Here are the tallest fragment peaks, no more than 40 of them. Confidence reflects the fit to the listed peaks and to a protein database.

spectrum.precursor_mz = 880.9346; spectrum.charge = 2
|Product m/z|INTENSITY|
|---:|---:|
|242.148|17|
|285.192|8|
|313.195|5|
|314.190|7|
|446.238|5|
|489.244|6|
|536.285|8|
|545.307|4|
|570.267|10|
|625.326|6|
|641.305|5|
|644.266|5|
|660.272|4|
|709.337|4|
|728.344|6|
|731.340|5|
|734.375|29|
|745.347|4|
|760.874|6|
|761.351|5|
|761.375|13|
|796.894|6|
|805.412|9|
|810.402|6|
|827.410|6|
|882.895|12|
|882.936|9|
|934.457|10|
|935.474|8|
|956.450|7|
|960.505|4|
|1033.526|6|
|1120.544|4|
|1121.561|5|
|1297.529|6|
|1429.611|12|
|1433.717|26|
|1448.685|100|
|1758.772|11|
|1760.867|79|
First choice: AVAAPC[Carbamidomethyl]ASVEAPTPYTR
Probability: 99%
Modifications: carbamidomethylation on C6
Precursor mass error: -0.9 ppm
Explained intensity: 45%
Backbone bonds with an ion: 9 of 16
Peak labels: [(536.285, "y4"), (734.375, "y6"), (805.412, "y7"), (934.457, "y8"), (1033.526, "y9"), (1120.544, "y10"), (1448.685, "y13"), (242.148, "b3"), (570.267, "b6"), (641.305, "b7"), (728.344, "b8"), (827.410, "b9"), (956.450, "b10"), (644.266, "internal PC[Carbamidomethyl]ASVE")]

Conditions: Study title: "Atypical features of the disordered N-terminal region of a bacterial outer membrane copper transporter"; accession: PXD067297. Species: Caulobacter vibrioides NA1000. Sample conditions: strain: NA1000; medium: PYE. Protein cleavage by trypsin. The mass spectrometer used for acquisition was timsTOF Pro.